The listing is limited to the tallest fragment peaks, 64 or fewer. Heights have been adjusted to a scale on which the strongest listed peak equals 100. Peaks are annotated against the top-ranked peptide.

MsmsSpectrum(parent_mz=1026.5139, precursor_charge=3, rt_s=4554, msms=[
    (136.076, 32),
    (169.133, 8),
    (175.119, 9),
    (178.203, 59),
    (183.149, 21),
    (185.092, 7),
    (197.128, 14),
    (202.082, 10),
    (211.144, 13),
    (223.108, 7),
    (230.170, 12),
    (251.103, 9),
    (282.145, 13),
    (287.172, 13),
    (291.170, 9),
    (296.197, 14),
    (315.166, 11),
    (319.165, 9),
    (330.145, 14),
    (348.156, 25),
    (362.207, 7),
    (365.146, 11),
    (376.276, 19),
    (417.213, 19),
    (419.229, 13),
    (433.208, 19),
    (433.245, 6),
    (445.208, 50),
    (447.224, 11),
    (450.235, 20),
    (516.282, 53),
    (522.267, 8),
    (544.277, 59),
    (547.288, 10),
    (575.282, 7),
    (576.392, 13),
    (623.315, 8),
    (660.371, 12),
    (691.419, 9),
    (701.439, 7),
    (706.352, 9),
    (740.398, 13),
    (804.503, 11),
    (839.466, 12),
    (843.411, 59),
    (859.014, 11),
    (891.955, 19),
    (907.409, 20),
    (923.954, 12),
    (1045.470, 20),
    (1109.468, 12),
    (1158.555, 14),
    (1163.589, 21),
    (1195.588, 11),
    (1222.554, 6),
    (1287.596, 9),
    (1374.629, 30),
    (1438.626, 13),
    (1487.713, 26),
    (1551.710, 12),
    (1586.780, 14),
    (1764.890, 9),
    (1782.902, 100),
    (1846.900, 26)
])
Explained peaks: 175.119: y(1) | 522.267: y(4) | 623.315: y(5) | 907.409: y(7) | 1109.468: y(9) | 1222.554: y(10) | 1438.626: y(12) | 1551.710: y(13) | 1846.900: y(16) | 923.954: y(16)^2 | 1195.588: y(21)^2 | 251.103: b(2) | 365.146: b(4) | 575.282: b(6) | 706.352: y(6)-CH4SO | 843.411: y(7)-CH4SO | 1045.470: y(9)-CH4SO | 1158.555: y(10)-CH4SO | 1287.596: y(11)-CH4SO | 1374.629: y(12)-CH4SO | 1487.713: y(13)-CH4SO | 1586.780: y(14)-CH4SO | 1782.902: y(16)-CH4SO | 891.955: y(16)-CH4SO^2 | 1163.589: y(21)-CH4SO^2 | 223.108: a(2) | 547.288: a(6) | 202.082: int(SGG) | 282.145: int(PPS) | 296.197: int(VPV) | 315.166: int(SGGL) | 330.145: int(PSY-H2O) | 348.156: int(PSY) | 445.208: int(PPSY) | 447.224: int(PSYV) | 544.277: int(PPSYV) | 136.076: Imm-Y
First choice: YSGGLPLPPSYVPVVLSELSDHM(+15.99)TFAER
Estimated probability: 90%
Modified residues: oxidation on M23; Error: -0.6 ppm; Matched intensity: 64%; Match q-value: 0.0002; Residues the ladder does not order: Y1-S2, L5-P6, P8-V12, P13-V15, S17-E18, S20-D21, H22-M23, F25-E27

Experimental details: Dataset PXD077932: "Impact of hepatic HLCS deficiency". Organism(s): Mus musculus. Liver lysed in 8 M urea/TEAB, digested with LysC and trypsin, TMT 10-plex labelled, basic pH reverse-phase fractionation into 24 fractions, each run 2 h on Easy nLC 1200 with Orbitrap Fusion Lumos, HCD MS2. Recorded for this sample: run type: fraction series; material: liver; genotype: Hlcs floxed; time: 24 h fasted; tmt mix: eGFP-injected control and iCre-injected Hlcs liver knockout; fraction: 4. Enzymatic digestion was performed using trypsin. Setup: Orbitrap Fusion Lumos, HCD.